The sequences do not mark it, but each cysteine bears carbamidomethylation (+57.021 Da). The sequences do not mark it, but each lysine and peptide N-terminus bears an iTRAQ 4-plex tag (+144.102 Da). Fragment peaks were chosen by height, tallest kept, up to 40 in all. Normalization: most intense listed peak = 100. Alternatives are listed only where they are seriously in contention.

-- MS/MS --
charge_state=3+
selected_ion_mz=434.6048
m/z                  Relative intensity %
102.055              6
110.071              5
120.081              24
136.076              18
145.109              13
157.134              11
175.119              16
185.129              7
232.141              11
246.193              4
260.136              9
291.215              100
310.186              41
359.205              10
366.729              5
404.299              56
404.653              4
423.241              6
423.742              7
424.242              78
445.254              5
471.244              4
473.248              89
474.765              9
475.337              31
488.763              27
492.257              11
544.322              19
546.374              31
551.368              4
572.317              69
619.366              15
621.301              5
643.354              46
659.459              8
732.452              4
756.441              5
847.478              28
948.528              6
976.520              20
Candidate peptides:
#1 DVNVAIAAIK (99%)
Theoretical neutral mass: 1300.7958 Da
Error: -2.5 ppm
Backbone bonds with an ion: 9 of 9
From protein: Tubulin alpha-8 chain (Tuba8, Q9JJZ2)
Organism: Mus musculus
Observed mass: 1300.793 Da
Order not fixed by the main ion series: none
Peak labels:
ion	m/z
y1	291.215
b3	473.248
b4	572.317
y2	404.299
b5	643.354
y4	546.374
y3	475.337
a4	544.322
tag ion	145.109
int AI-28	157.134
a1	232.141
b2	359.205
b1	260.136
y5	659.459
int AI	185.129
a3	445.254
b6	756.441

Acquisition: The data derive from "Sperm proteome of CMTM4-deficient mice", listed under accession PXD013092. The sample comes from Mus musculus. Sample details: material: sperm; itraq mix: Cmtm4 knockout and wild type. Peptides were produced with trypsin as the protease. Spectra from Q Exactive.